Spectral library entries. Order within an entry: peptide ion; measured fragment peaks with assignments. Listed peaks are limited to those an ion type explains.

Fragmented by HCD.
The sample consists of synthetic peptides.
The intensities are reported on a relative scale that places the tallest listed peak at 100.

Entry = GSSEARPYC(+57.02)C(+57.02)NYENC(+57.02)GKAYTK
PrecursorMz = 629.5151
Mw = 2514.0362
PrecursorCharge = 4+
#1 117.066 43% a2+
#2 129.102 43% y1-H2O+
#3 130.086 21% y1-NH3+
#4 133.043 48% imm. C(cam)
#5 136.075 100% imm. Y
#6 145.060 45% b2+
#7 147.112 41% y1+
#8 189.087 30% internal-SE-CO
#9 199.070 16% internal-SE-H2O
#10 214.082 25% b3-H2O+
#11 217.081 27% internal-SE
#12 228.144 14% internal-AR
#13 248.160 48% y2+
#14 275.080 24% internal-C(+57.02)N
#15 411.225 22% y3+
#16 444.219 20% internal-SEAR
#17 471.225 20% y8++
#18 482.261 39% y4+
#19 526.746 18% y9-H2O++
#20 535.750 17% y9++
#21 617.282 37% y10++
#22 667.376 40% y6+
#23 718.978 37% y17+++
#24 754.316 17% y12++
#25 761.987 14% y18+++
#26 791.000 22% y19+++
#27 827.411 27% y7+
#28 924.419 17% y8-NH3+
#29 941.448 58% y8+
#30 1070.491 32% y9+
Conf.: 99%

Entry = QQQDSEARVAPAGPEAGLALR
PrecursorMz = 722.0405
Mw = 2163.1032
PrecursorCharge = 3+
#1 101.070 32% a1+
#2 127.086 22% internal-GP-CO
#3 129.066 46% internal-AG
#4 141.102 37% internal-AP-CO
#5 155.081 43% internal-GP
#6 169.097 37% internal-AP
#7 171.112 21% internal-VA
#8 175.118 100% y1+
#9 199.107 34% internal-PE-CO
#10 226.118 32% internal-PAG
#11 227.103 29% internal-PE
#12 239.114 55% b2-H2O+
#13 240.097 59% b2-NH3+
#14 444.219 22% internal-SEAR
#15 529.344 56% y5+
#16 600.383 83% y6+
#17 716.375 28% p-NH3+++
#18 724.922 53% y15++
#19 729.419 30% y7+
#20 826.477 44% y8+
#21 832.957 81% y17++
#22 883.496 58% y9+
#23 890.474 45% y18++
#24 945.985 26% y19-NH3++
#25 954.510 94% y19++
#26 1051.591 83% y11+
#27 1096.500 24% b10-NH3+
#28 1122.624 25% y12+
Conf.: 99%